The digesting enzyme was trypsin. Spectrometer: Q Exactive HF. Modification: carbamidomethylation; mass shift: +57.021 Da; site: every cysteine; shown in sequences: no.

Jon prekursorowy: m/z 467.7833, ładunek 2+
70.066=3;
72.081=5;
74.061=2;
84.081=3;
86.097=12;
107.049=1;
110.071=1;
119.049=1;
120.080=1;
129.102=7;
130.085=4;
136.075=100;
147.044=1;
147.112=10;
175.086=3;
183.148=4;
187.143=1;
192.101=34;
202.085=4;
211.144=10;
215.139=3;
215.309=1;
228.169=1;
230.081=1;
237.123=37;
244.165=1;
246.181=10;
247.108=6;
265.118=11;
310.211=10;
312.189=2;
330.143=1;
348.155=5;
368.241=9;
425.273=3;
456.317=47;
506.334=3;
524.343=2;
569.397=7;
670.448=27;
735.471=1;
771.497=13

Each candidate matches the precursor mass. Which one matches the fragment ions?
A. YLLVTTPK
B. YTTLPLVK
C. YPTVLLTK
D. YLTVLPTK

Option B: YTTLPLVK. Count the b and y ions that match: 3 for A, 7 for B, 2 for C and 2 for D.

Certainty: 0.99
Labelled peaks: Y immonium 136.075, y4 456.317, a2 237.123, y6 670.448, y7 771.497, L/I immonium 86.097, b2 265.118, y2 246.181, y1 147.112, PLV internal 310.211, LP internal 211.144, y5 569.397, y1-H2O 129.102, b2-H2O 247.108, V immonium 72.081, b3-H2O 348.155, y1-NH3 130.085, LP-CO internal 183.148, P immonium 70.066, TLPL internal 425.273, K-NH3 immonium 84.081, TL internal 215.139, TLP internal 312.189, T immonium 74.061, y2-H2O 228.169, TL-CO internal 187.143